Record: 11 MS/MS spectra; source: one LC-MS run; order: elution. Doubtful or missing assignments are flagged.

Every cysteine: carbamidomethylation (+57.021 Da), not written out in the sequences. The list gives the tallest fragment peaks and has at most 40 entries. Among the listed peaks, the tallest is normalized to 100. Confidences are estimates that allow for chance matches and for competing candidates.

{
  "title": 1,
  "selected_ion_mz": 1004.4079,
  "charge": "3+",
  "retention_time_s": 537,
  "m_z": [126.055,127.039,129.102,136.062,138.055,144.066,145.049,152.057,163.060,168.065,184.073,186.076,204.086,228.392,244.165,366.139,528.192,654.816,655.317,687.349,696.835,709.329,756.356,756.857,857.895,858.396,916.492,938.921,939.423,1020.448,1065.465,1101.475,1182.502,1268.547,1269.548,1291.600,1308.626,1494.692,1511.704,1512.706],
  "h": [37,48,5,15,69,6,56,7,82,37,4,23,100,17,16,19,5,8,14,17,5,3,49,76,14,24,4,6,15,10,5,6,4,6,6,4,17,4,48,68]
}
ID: YN(+1702.58)DTKPCSVPK [high, 90%]
Assigned peaks: 129.10 is y1-H2O, 138.06 is oxonium HexNAc fragment, 144.07 is oxonium HexNAc fragment, 168.07 is oxonium HexNAc-2H2O, 186.08 is oxonium HexNAc-H2O, 204.09 is oxonium HexNAc, 244.17 is y2, 366.14 is oxonium HexHexNAc, 528.19 is oxonium Hex2HexNAc, 654.82 is Y0^2, 687.35 is y6, 756.36 is Y1^2, 756.86 is Y1^2 M+1, 857.90 is Y2^2, 858.40 is Y2^2 M+1, 916.49 is y8, 938.92 is Y3^2, 1065.47 is b9, 1308.63 is Y0, 1511.70 is Y1, 1512.71 is Y1 M+1

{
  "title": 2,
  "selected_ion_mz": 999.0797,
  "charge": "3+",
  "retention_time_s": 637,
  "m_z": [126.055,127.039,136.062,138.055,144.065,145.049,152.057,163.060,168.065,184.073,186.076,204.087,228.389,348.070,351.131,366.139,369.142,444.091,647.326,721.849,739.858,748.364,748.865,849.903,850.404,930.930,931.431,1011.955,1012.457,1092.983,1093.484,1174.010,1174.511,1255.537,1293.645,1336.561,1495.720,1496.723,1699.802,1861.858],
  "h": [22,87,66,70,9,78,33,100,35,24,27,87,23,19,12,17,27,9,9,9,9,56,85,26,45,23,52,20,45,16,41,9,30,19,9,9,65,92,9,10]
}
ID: unassigned

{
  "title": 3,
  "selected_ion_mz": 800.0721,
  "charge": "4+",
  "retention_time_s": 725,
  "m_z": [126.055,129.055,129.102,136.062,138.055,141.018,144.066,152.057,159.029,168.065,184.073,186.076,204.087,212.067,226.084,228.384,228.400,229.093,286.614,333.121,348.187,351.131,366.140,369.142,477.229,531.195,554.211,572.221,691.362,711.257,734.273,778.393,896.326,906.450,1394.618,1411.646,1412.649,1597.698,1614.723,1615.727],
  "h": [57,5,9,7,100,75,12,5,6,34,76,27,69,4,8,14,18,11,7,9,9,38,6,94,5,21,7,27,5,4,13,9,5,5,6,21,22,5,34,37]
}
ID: NNYN(+1784.63)QSTLESNK at M+1 [high, 90%]
Protein's organism: Spodoptera frugiperda
Assigned peaks: 129.10 is y1-H2O, 138.06 is oxonium HexNAc fragment, 144.07 is oxonium HexNAc fragment, 168.07 is oxonium HexNAc-2H2O, 186.08 is oxonium HexNAc-H2O, 204.09 is oxonium HexNAc, 212.07 is b2-NH3, 229.09 is b2, 348.19 is y3, 366.14 is oxonium HexHexNAc, 477.23 is y4, 691.36 is y6, 778.39 is y7, 906.45 is y8, 1411.65 is Y0, 1412.65 is Y0 M+1, 1614.72 is Y1, 1615.73 is Y1 M+1

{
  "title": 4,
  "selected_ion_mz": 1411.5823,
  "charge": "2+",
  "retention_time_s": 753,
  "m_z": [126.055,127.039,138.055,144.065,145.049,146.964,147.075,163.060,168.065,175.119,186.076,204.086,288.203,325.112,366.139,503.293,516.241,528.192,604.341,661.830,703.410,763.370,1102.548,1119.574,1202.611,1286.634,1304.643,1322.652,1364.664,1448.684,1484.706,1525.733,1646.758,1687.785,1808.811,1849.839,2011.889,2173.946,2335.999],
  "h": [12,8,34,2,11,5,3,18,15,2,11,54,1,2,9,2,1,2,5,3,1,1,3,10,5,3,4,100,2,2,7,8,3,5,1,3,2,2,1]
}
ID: SSQN(+1702.58)VTSQLR [high, 90%]
Protein's organism: Spodoptera frugiperda
Assigned peaks: 138.06 is oxonium HexNAc fragment, 144.07 is oxonium HexNAc fragment, 147.08 is a2, 168.07 is oxonium HexNAc-2H2O, 175.12 is y1, 186.08 is oxonium HexNAc-H2O, 204.09 is oxonium HexNAc, 288.20 is y2, 366.14 is oxonium HexHexNAc, 503.29 is y4, 516.24 is b5, 528.19 is oxonium Hex2HexNAc, 604.34 is y5, 661.83 is Y1^2, 703.41 is y6, 763.37 is Y2^2, 1119.57 is Y0, 1322.65 is Y1, 1525.73 is Y2, 1687.79 is Y3, 1849.84 is Y4, 2011.89 is Y5

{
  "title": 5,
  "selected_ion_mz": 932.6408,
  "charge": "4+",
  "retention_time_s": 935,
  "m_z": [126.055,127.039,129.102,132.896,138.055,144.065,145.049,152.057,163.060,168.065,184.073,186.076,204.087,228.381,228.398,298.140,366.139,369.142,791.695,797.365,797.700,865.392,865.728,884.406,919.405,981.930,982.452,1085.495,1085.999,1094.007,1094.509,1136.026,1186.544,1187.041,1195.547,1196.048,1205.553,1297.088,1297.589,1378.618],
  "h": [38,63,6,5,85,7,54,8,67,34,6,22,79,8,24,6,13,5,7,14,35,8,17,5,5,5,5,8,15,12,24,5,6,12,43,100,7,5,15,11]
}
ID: not identified

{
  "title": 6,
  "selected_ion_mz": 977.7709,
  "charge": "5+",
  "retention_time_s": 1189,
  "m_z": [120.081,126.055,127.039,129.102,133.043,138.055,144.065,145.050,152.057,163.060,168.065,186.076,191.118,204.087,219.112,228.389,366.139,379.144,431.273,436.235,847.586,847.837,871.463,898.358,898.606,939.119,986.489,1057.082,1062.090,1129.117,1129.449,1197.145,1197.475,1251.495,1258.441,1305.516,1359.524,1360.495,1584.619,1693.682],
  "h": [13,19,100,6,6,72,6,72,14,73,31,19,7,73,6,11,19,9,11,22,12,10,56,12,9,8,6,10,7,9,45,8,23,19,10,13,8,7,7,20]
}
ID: unknown

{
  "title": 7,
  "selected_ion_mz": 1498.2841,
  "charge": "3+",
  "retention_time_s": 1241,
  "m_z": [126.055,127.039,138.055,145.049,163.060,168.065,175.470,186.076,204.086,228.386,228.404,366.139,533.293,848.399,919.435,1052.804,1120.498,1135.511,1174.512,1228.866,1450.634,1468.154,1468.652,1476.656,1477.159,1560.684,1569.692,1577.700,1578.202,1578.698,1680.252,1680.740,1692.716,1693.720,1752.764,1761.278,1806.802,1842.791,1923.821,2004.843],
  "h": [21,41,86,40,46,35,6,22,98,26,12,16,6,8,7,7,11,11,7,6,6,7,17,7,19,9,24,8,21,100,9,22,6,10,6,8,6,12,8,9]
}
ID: ESEN(+1540.53)KTEETVIDQNAESEAGEEKEEK [high, 90%]
Assigned peaks: 138.06 is oxonium HexNAc fragment, 168.07 is oxonium HexNAc-2H2O, 186.08 is oxonium HexNAc-H2O, 204.09 is oxonium HexNAc, 366.14 is oxonium HexHexNAc, 533.29 is y4, 848.40 is y7, 919.44 is y8, 1135.51 is y10, 1174.51 is y21-NH3^2, 1476.66 is Y0^2, 1477.16 is Y0^2 M+1, 1577.70 is y14, 1578.20 is Y1^2, 1692.72 is y15, 1693.72 is y15 M+1

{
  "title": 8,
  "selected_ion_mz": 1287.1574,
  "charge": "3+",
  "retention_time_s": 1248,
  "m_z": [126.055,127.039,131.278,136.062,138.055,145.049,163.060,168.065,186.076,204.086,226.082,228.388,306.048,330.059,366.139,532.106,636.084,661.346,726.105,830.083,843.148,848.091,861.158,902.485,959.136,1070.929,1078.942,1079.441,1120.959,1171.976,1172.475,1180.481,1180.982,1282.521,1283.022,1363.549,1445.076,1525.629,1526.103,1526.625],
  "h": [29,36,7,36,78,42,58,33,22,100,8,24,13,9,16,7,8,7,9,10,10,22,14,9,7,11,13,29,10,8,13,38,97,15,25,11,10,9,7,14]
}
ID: no confident match

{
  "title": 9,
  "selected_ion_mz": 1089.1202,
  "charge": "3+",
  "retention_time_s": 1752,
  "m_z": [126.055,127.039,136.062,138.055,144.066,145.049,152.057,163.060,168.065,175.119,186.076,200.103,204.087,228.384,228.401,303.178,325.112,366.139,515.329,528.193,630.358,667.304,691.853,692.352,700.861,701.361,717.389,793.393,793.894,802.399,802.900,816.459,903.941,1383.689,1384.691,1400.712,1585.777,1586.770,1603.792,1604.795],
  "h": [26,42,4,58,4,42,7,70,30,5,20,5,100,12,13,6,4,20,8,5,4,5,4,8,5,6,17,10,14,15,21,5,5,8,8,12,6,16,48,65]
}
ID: QAEAAN(+1864.63)VSDLVQR [high, 90%]
Assigned peaks: 138.06 is oxonium HexNAc fragment, 144.07 is oxonium HexNAc fragment, 168.07 is oxonium HexNAc-2H2O, 175.12 is y1, 186.08 is oxonium HexNAc-H2O, 200.10 is b2, 204.09 is oxonium HexNAc, 303.18 is y2, 366.14 is oxonium HexHexNAc, 515.33 is y4, 528.19 is oxonium Hex2HexNAc, 630.36 is y5, 667.30 is b7-NH3, 700.86 is Y0^2, 701.36 is Y0^2 M+1, 717.39 is y6, 802.40 is Y1^2, 802.90 is Y1^2 M+1, 816.46 is y7, 903.94 is Y2^2, 1400.71 is Y0, 1603.79 is Y1, 1604.80 is Y1 M+1

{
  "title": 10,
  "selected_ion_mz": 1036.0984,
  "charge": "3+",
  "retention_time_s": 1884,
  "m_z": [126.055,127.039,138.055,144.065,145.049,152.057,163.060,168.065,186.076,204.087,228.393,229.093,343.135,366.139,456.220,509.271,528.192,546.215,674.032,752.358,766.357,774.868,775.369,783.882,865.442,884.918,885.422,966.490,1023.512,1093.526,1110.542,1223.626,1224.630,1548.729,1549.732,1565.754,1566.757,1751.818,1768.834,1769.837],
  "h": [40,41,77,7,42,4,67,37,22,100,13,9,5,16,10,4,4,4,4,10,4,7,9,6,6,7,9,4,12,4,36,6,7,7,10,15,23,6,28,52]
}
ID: NNN(+1540.53)ISGTLNENTFK [high, 90%]
Protein's organism: Spodoptera frugiperda
Assigned peaks: 138.06 is oxonium HexNAc fragment, 144.07 is oxonium HexNAc fragment, 168.07 is oxonium HexNAc-2H2O, 186.08 is oxonium HexNAc-H2O, 204.09 is oxonium HexNAc, 229.09 is b2, 343.14 is b3, 366.14 is oxonium HexHexNAc, 456.22 is b4, 509.27 is y4, 528.19 is oxonium Hex2HexNAc, 752.36 is y6, 865.44 is y7, 884.92 is Y1^2, 885.42 is Y1^2 M+1, 966.49 is y8, 1023.51 is y9, 1093.53 is y10-NH3, 1110.54 is y10, 1223.63 is y11, 1224.63 is y11 M+1, 1565.75 is Y0, 1566.76 is Y0 M+1, 1768.83 is Y1, 1769.84 is Y1 M+1

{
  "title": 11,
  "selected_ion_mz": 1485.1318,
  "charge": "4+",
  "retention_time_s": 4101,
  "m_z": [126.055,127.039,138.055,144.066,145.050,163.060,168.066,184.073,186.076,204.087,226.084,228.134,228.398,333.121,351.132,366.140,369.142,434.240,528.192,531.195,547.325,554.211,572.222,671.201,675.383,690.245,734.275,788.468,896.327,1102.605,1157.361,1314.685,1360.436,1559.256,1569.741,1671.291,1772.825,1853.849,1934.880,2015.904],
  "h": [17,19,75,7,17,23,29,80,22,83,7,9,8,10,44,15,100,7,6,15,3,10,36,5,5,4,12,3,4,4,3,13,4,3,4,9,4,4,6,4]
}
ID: no peptide assigned

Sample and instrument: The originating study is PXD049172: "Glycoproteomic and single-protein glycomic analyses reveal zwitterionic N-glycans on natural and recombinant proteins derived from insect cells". The study covers Spodoptera frugiperda and Trichoplusia ni. Sample details: strain: Sf9; material: whole cell lysate; medium: IPL-41 medium without additives; time: 4 days; extract: tryptic glycopeptides, IP-HILIC enriched; fraction: IP-HILIC fraction 39. Enzymatic digestion was performed using trypsin. Instrument used: Orbitrap Exploris 480.